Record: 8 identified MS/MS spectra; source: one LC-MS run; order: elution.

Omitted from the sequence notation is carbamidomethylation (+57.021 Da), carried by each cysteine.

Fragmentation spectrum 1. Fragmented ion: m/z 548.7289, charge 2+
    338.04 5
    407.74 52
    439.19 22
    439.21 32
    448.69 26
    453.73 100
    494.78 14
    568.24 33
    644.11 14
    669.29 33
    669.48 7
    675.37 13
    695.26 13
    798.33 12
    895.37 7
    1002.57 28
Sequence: SNPETDDYR
Confidence: high, 99%
Mods: none | Chemical formula: C44H65N13O20 | Protein: Sec1 family domain-containing protein 1 (SCFD1, A0AAA9RXC4)
Peak assignments:
    338.04 5 <unassigned>
    407.74 52 <unassigned>
    439.19 22 <y7-H2O(2+)>
    439.21 32 <unassigned>
    448.69 26 <unassigned>
    453.73 100 <unassigned>
    494.78 14 <unassigned>
    568.24 33 <y4>
    644.11 14 <unassigned>
    669.29 33 <y5>
    669.48 7 <unassigned>
    675.37 13 <unassigned>
    695.26 13 <unassigned>
    798.33 12 <y6>
    895.37 7 <y7>
    1002.57 28 <unassigned>

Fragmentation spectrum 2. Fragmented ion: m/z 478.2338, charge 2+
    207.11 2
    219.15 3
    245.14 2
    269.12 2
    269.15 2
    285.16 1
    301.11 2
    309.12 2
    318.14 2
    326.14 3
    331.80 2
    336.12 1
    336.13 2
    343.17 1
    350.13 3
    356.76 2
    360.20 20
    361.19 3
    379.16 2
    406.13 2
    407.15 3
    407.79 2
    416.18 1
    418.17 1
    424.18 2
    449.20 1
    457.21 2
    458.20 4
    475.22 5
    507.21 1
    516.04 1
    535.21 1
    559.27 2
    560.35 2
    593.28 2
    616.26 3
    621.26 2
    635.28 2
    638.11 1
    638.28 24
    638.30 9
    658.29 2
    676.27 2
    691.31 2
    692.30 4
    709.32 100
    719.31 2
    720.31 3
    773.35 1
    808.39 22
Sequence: FVAYDGQR
Confidence: high, 99%
Mods: none | Chemical formula: C43H62N12O13 | Protein: Metalloendopeptidase (ASTL, A0AAA9SZV8)
Peak assignments:
    207.11 2 <unassigned>
    219.15 3 <unassigned>
    245.14 2 <unassigned>
    269.12 2 <unassigned>
    269.15 2 <unassigned>
    285.16 1 <y2-H2O>
    301.11 2 <internal DGQ>
    309.12 2 <unassigned>
    318.14 2 <unassigned>
    326.14 3 <unassigned>
    331.80 2 <unassigned>
    336.12 1 <internal YDG>
    336.13 2 <unassigned>
    343.17 1 <y3-NH3>
    350.13 3 <internal AYD>
    356.76 2 <unassigned>
    360.20 20 <y3>
    361.19 3 <unassigned>
    379.16 2 <unassigned>
    406.13 2 <unassigned>
    407.15 3 <internal AYDG>
    407.79 2 <unassigned>
    416.18 1 <unassigned>
    418.17 1 <unassigned>
    424.18 2 <unassigned>
    449.20 1 <internal VAYD>
    457.21 2 <y4-H2O>
    458.20 4 <y4-NH3>
    475.22 5 <y4>
    507.21 1 <unassigned>
    516.04 1 <unassigned>
    535.21 1 <unassigned>
    559.27 2 <unassigned>
    560.35 2 <unassigned>
    593.28 2 <unassigned>
    616.26 3 <unassigned>
    621.26 2 <y5-NH3>
    635.28 2 <b6-H2O>
    638.11 1 <unassigned>
    638.28 24 <y5>
    638.30 9 <unassigned>
    658.29 2 <unassigned>
    676.27 2 <unassigned>
    691.31 2 <y6-H2O>
    692.30 4 <unassigned>
    709.32 100 <y6>
    719.31 2 <unassigned>
    720.31 3 <unassigned>
    773.35 1 <unassigned>
    808.39 22 <y7>

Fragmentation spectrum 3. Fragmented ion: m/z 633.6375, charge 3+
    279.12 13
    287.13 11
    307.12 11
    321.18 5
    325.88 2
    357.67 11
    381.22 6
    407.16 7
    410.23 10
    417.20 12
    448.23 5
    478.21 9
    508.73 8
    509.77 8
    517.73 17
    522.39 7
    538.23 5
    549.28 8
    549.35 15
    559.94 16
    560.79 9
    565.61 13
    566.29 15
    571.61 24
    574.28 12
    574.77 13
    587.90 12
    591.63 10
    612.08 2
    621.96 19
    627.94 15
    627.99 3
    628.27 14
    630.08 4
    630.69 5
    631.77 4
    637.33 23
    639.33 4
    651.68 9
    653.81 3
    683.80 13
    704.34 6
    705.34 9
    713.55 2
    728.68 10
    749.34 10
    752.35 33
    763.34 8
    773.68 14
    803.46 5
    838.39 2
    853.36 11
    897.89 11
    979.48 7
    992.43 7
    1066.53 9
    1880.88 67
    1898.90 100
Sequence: EGHTAVHTSNLDYAVER
Confidence: fairly high, 90%
Mods: none | Chemical formula: C80H123N25O29 | Protein: Mitochondrial inner membrane m-AAA protease component paraplegin (SPG7, A0AAA9SJL3)
Peak assignments:
    279.12 13 <unassigned>
    287.13 11 <y2-NH3>
    307.12 11 <unassigned>
    321.18 5 <unassigned>
    325.88 2 <unassigned>
    357.67 11 <b7-H2O(2+)>
    381.22 6 <unassigned>
    407.16 7 <b4-H2O>
    410.23 10 <unassigned>
    417.20 12 <b8(2+)>
    448.23 5 <unassigned>
    478.21 9 <b5-H2O>
    508.73 8 <b10-H2O(2+)>
    509.77 8 <unassigned>
    517.73 17 <b10(2+)>
    522.39 7 <unassigned>
    538.23 5 <unassigned>
    549.28 8 <unassigned>
    549.35 15 <unassigned>
    559.94 16 <unassigned>
    560.79 9 <unassigned>
    565.61 13 <unassigned>
    566.29 15 <unassigned>
    571.61 24 <y15(3+)>
    574.28 12 <b11(2+)>
    574.77 13 <b11(2+) iso1>
    587.90 12 <unassigned>
    591.63 10 <unassigned>
    612.08 2 <unassigned>
    621.96 19 <unassigned>
    627.94 15 <unassigned>
    627.99 3 <unassigned>
    628.27 14 <unassigned>
    630.08 4 <unassigned>
    630.69 5 <unassigned>
    631.77 4 <unassigned>
    637.33 23 <y5>
    639.33 4 <unassigned>
    651.68 9 <unassigned>
    653.81 3 <unassigned>
    683.80 13 <unassigned>
    704.34 6 <unassigned>
    705.34 9 <unassigned>
    713.55 2 <unassigned>
    728.68 10 <unassigned>
    749.34 10 <unassigned>
    752.35 33 <y6>
    763.34 8 <unassigned>
    773.68 14 <unassigned>
    803.46 5 <unassigned>
    838.39 2 <unassigned>
    853.36 11 <unassigned>
    897.89 11 <unassigned>
    979.48 7 <y8>
    992.43 7 <unassigned>
    1066.53 9 <y9>
    1880.88 67 <unassigned>
    1898.90 100 <precursor>

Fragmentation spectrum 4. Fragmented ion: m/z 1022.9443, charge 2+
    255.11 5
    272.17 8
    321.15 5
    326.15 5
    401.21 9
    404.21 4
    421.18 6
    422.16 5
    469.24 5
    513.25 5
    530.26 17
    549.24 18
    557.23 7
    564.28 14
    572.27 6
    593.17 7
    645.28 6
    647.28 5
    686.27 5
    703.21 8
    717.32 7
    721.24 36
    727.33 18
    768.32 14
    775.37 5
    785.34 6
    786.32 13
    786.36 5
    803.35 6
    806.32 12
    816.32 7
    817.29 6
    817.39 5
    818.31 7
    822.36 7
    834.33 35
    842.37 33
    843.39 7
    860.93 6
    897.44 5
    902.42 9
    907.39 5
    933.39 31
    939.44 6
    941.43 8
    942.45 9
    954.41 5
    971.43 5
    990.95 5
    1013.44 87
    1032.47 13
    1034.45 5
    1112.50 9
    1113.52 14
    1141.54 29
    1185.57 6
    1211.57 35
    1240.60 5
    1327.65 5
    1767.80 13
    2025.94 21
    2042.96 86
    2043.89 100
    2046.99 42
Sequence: TDM[Oxidation]DNQIVVSDYVQMDR
Confidence: fairly high, 90%
Mods: oxidation on M3 | Chemical formula: C83H133N23O33S2 | Protein: T-complex protein 1 subunit delta (CCT4, Q2T9X2)
Peak assignments:
    255.11 5 <unassigned>
    272.17 8 <unassigned>
    321.15 5 <unassigned>
    326.15 5 <unassigned>
    401.21 9 <unassigned>
    404.21 4 <unassigned>
    421.18 6 <y3>
    422.16 5 <unassigned>
    469.24 5 <unassigned>
    513.25 5 <unassigned>
    530.26 17 <unassigned>
    549.24 18 <y4>
    557.23 7 <unassigned>
    564.28 14 <unassigned>
    572.27 6 <unassigned>
    593.17 7 <unassigned>
    645.28 6 <unassigned>
    647.28 5 <unassigned>
    686.27 5 <unassigned>
    703.21 8 <unassigned>
    717.32 7 <unassigned>
    721.24 36 <b6>
    727.33 18 <unassigned>
    768.32 14 <unassigned>
    775.37 5 <y13-NH3(2+)>
    785.34 6 <unassigned>
    786.32 13 <unassigned>
    786.36 5 <unassigned>
    803.35 6 <unassigned>
    806.32 12 <unassigned>
    816.32 7 <b7-H2O>
    817.29 6 <unassigned>
    817.39 5 <unassigned>
    818.31 7 <unassigned>
    822.36 7 <unassigned>
    834.33 35 <b7>
    842.37 33 <unassigned>
    843.39 7 <unassigned>
    860.93 6 <unassigned>
    897.44 5 <unassigned>
    902.42 9 <unassigned>
    907.39 5 <unassigned>
    933.39 31 <b8>
    939.44 6 <unassigned>
    941.43 8 <unassigned>
    942.45 9 <unassigned>
    954.41 5 <unassigned>
    971.43 5 <unassigned>
    990.95 5 <precursor-CH4SO(2+)>
    1013.44 87 <y8>
    1032.47 13 <b9>
    1034.45 5 <unassigned>
    1112.50 9 <y9>
    1113.52 14 <unassigned>
    1141.54 29 <unassigned>
    1185.57 6 <unassigned>
    1211.57 35 <y10>
    1240.60 5 <unassigned>
    1327.65 5 <unassigned>
    1767.80 13 <unassigned>
    2025.94 21 <unassigned>
    2042.96 86 <unassigned>
    2043.89 100 <unassigned>
    2046.99 42 <unassigned>
Further peaks fit a co-eluting peptide: VSNTQDASVSIVDYYEPR (2+, m/z 1021.98): 272.17 -> y2 | 401.21 -> y3 | 530.26 -> b5 | 564.28 -> y4 | 645.28 -> b6 | 727.33 -> y5 | 803.35 -> b8 | 842.37 -> y6 | 902.42 -> b9 | 941.43 -> y7 | 1141.54 -> y9 | 1327.65 -> y11

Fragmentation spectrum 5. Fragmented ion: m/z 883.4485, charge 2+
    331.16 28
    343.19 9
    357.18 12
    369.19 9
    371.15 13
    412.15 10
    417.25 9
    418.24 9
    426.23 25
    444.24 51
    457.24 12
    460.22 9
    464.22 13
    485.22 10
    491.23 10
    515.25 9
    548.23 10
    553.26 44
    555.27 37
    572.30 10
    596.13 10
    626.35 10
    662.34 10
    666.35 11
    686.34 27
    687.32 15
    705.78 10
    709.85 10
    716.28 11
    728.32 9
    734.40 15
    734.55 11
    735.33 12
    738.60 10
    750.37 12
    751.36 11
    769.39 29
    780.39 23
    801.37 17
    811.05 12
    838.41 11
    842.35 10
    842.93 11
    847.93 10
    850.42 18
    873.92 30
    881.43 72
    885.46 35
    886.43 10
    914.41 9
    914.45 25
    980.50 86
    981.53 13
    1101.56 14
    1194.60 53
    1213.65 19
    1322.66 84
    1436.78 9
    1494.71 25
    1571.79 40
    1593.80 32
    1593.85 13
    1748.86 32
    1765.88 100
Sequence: ATSALQDVVTNINEYK
Confidence: high, 99%
Mods: none | Chemical formula: C76H124N20O28 | Protein: Rho guanine nucleotide exchange factor 37 (ARHGEF37, F1MJ96)
Peak assignments:
    331.16 28 <b4>
    343.19 9 <unassigned>
    357.18 12 <internal LQD>
    369.19 9 <unassigned>
    371.15 13 <unassigned>
    412.15 10 <unassigned>
    417.25 9 <unassigned>
    418.24 9 <unassigned>
    426.23 25 <b5-H2O>
    444.24 51 <b5>
    457.24 12 <unassigned>
    460.22 9 <unassigned>
    464.22 13 <unassigned>
    485.22 10 <unassigned>
    491.23 10 <unassigned>
    515.25 9 <unassigned>
    548.23 10 <unassigned>
    553.26 44 <y4>
    555.27 37 <b6-NH3>
    572.30 10 <b6>
    596.13 10 <unassigned>
    626.35 10 <unassigned>
    662.34 10 <unassigned>
    666.35 11 <y5>
    686.34 27 <unassigned>
    687.32 15 <b7>
    705.78 10 <unassigned>
    709.85 10 <y12-NH3(2+)>
    716.28 11 <unassigned>
    728.32 9 <unassigned>
    734.40 15 <unassigned>
    734.55 11 <unassigned>
    735.33 12 <unassigned>
    738.60 10 <unassigned>
    750.37 12 <unassigned>
    751.36 11 <unassigned>
    769.39 29 <b8-NH3>
    780.39 23 <y6>
    801.37 17 <unassigned>
    811.05 12 <unassigned>
    838.41 11 <unassigned>
    842.35 10 <unassigned>
    842.93 11 <unassigned>
    847.93 10 <y15(2+)>
    850.42 18 <unassigned>
    873.92 30 <unassigned>
    881.43 72 <y7>
    885.46 35 <b9>
    886.43 10 <unassigned>
    914.41 9 <unassigned>
    914.45 25 <unassigned>
    980.50 86 <y8>
    981.53 13 <unassigned>
    1101.56 14 <unassigned>
    1194.60 53 <y10>
    1213.65 19 <b12>
    1322.66 84 <y11>
    1436.78 9 <unassigned>
    1494.71 25 <unassigned>
    1571.79 40 <unassigned>
    1593.80 32 <y14>
    1593.85 13 <unassigned>
    1748.86 32 <unassigned>
    1765.88 100 <unassigned>

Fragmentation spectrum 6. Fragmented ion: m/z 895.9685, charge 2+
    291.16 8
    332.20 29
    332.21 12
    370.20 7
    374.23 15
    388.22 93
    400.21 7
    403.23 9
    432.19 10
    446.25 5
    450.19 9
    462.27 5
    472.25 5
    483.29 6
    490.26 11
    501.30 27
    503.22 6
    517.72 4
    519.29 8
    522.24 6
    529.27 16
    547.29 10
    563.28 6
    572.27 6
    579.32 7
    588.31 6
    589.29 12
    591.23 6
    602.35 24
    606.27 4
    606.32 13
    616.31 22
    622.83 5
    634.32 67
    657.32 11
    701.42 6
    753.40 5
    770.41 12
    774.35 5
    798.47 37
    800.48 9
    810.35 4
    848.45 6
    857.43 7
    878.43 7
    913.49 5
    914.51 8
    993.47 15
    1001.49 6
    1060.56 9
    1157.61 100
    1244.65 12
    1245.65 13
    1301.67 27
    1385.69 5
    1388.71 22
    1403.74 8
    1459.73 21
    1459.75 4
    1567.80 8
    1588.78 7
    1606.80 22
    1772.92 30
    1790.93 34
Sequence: AIFASGSPFDPVTLPSGK
Confidence: high, 99%
Mods: none | Chemical formula: C83H127N19O25 | Protein: Malic enzyme (ME1, B8Y898)
Peak assignments:
    291.16 8 <y3>
    332.20 29 <b3>
    332.21 12 <unassigned>
    370.20 7 <y4-H2O>
    374.23 15 <unassigned>
    388.22 93 <y4>
    400.21 7 <unassigned>
    403.23 9 <b4>
    432.19 10 <unassigned>
    446.25 5 <unassigned>
    450.19 9 <unassigned>
    462.27 5 <a5>
    472.25 5 <b5-H2O>
    483.29 6 <y5-H2O>
    490.26 11 <b5>
    501.30 27 <y5>
    503.22 6 <unassigned>
    517.72 4 <unassigned>
    519.29 8 <a6>
    522.24 6 <unassigned>
    529.27 16 <b6-H2O>
    547.29 10 <b6>
    563.28 6 <unassigned>
    572.27 6 <unassigned>
    579.32 7 <y11(2+)>
    588.31 6 <unassigned>
    589.29 12 <unassigned>
    591.23 6 <unassigned>
    602.35 24 <y6>
    606.27 4 <unassigned>
    606.32 13 <a7>
    616.31 22 <b7-H2O>
    622.83 5 <y12(2+)>
    634.32 67 <b7>
    657.32 11 <internal PFDPVT>
    701.42 6 <y7>
    753.40 5 <unassigned>
    770.41 12 <unassigned>
    774.35 5 <unassigned>
    798.47 37 <y8>
    800.48 9 <unassigned>
    810.35 4 <unassigned>
    848.45 6 <unassigned>
    857.43 7 <unassigned>
    878.43 7 <b9>
    913.49 5 <y9>
    914.51 8 <unassigned>
    993.47 15 <b10>
    1001.49 6 <unassigned>
    1060.56 9 <y10>
    1157.61 100 <y11>
    1244.65 12 <y12>
    1245.65 13 <y12 iso1>
    1301.67 27 <y13>
    1385.69 5 <b14-H2O>
    1388.71 22 <y14>
    1403.74 8 <unassigned>
    1459.73 21 <unassigned>
    1459.75 4 <y15>
    1567.80 8 <unassigned>
    1588.78 7 <y16-H2O>
    1606.80 22 <y16>
    1772.92 30 <unassigned>
    1790.93 34 <precursor>

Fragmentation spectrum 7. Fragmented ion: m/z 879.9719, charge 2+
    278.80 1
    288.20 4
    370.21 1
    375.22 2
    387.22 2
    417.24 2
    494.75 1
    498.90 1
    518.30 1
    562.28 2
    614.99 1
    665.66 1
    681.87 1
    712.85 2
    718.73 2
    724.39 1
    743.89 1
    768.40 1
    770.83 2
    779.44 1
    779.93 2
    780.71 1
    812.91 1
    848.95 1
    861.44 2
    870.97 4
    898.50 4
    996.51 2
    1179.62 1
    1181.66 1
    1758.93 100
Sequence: SDLVFLADLRPDEIR
Confidence: fairly high, 90%
Mods: none | Chemical formula: C78H127N21O25 | Protein: Carbohydrate sulfotransferase (CHST14, A3KMX1)
Peak assignments:
    278.80 1 <unassigned>
    288.20 4 <y2>
    370.21 1 <unassigned>
    375.22 2 <unassigned>
    387.22 2 <unassigned>
    417.24 2 <y3>
    494.75 1 <unassigned>
    498.90 1 <unassigned>
    518.30 1 <unassigned>
    562.28 2 <b5>
    614.99 1 <unassigned>
    665.66 1 <unassigned>
    681.87 1 <unassigned>
    712.85 2 <unassigned>
    718.73 2 <unassigned>
    724.39 1 <unassigned>
    743.89 1 <unassigned>
    768.40 1 <y6-NH3>
    770.83 2 <unassigned>
    779.44 1 <unassigned>
    779.93 2 <unassigned>
    780.71 1 <unassigned>
    812.91 1 <unassigned>
    848.95 1 <unassigned>
    861.44 2 <b8>
    870.97 4 <precursor-H2O(2+)>
    898.50 4 <y7>
    996.51 2 <y8-NH3>
    1179.62 1 <y10-H2O>
    1181.66 1 <unassigned>
    1758.93 100 <precursor>

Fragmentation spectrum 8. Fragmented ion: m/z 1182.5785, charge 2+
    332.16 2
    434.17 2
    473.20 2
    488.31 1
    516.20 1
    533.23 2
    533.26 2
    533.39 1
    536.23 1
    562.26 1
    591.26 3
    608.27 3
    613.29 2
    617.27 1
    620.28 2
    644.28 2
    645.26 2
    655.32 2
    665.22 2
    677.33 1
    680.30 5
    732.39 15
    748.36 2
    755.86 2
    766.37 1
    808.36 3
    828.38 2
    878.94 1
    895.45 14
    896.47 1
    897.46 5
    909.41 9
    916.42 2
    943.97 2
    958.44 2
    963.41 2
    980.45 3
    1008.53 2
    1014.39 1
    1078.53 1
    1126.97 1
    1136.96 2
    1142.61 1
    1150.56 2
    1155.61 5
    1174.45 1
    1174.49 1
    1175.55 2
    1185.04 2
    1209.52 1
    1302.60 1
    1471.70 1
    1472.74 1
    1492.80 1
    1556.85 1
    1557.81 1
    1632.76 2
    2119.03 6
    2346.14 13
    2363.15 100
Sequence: FVSGSMAGATAQTFIYPM[Oxidation]EVLK
Confidence: fairly high, 90%
Mods: oxidation on M18 | Chemical formula: C107H166N24O32S2 | Protein: Mitochondrial adenyl nucleotide antiporter SLC25A24 (SLC25A24, A5PJZ1)
Peak assignments:
    332.16 2 <unassigned>
    434.17 2 <unassigned>
    473.20 2 <internal PM[Oxidation]EV>
    488.31 1 <y4>
    516.20 1 <unassigned>
    533.23 2 <unassigned>
    533.26 2 <unassigned>
    533.39 1 <unassigned>
    536.23 1 <unassigned>
    562.26 1 <unassigned>
    591.26 3 <b6-H2O>
    608.27 3 <unassigned>
    613.29 2 <unassigned>
    617.27 1 <unassigned>
    620.28 2 <unassigned>
    644.28 2 <unassigned>
    645.26 2 <unassigned>
    655.32 2 <unassigned>
    665.22 2 <unassigned>
    677.33 1 <unassigned>
    680.30 5 <b7>
    732.39 15 <y6>
    748.36 2 <unassigned>
    755.86 2 <unassigned>
    766.37 1 <unassigned>
    808.36 3 <b9>
    828.38 2 <unassigned>
    878.94 1 <unassigned>
    895.45 14 <y7>
    896.47 1 <unassigned>
    897.46 5 <unassigned>
    909.41 9 <b10>
    916.42 2 <unassigned>
    943.97 2 <y17(2+)>
    958.44 2 <unassigned>
    963.41 2 <unassigned>
    980.45 3 <b11>
    1008.53 2 <y8>
    1014.39 1 <unassigned>
    1078.53 1 <unassigned>
    1126.97 1 <unassigned>
    1136.96 2 <unassigned>
    1142.61 1 <unassigned>
    1150.56 2 <unassigned>
    1155.61 5 <y9>
    1174.45 1 <unassigned>
    1174.49 1 <unassigned>
    1175.55 2 <unassigned>
    1185.04 2 <unassigned>
    1209.52 1 <unassigned>
    1302.60 1 <unassigned>
    1471.70 1 <unassigned>
    1472.74 1 <unassigned>
    1492.80 1 <y13-CH4SO>
    1556.85 1 <unassigned>
    1557.81 1 <unassigned>
    1632.76 2 <b16>
    2119.03 6 <unassigned>
    2346.14 13 <unassigned>
    2363.15 100 <unassigned>

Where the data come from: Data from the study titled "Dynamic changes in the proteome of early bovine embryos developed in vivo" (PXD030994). The biological material was derived from Bos taurus. Cleavage enzyme: trypsin. The instrument was timsTOF Pro.